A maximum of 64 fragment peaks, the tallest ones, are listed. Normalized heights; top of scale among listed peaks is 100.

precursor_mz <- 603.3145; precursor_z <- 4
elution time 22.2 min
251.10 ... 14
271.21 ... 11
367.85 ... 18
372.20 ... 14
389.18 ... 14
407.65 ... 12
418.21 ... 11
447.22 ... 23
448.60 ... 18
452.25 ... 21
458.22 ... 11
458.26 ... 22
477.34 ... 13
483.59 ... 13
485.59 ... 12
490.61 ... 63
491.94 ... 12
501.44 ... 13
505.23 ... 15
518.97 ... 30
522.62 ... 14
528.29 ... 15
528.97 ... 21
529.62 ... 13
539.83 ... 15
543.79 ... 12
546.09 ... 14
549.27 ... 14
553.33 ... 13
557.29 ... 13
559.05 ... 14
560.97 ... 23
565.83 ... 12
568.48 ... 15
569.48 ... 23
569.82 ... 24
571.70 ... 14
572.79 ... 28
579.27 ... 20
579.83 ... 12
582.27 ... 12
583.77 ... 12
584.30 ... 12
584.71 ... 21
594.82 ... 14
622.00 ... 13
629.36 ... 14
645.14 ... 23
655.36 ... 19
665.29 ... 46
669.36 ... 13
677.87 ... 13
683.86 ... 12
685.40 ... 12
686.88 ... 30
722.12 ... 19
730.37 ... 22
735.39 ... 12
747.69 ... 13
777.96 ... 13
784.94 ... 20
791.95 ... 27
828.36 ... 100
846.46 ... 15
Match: KGLMHVHNKLVDPLYSMKEGN (confidence 90%)
Theoretical neutral mass: 2409.2297 Da | Protein: Glucosamine-6-phosphate deaminase 2 (Gnpda2, Q9CRC9) | Position in protein: 256-276 | Measured neutral mass: 2409.229 Da
Peaks accounted for: 828.36 y7+, 490.61 b13+++, 665.29 y6+, 686.88 b12++, 791.95 b14++, 447.22 y4+, 458.26 b12+++, 528.29 b14+++, 629.36 b11++, 677.87 b12-H2O++, 579.83 b10++, 271.21 a3+

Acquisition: Sample from Mus musculus. Recorded for this sample: material: kidney; extract: endogenous peptide extract. Data were acquired on peptides that had not been treated with a protease. Spectra from timsTOF HT.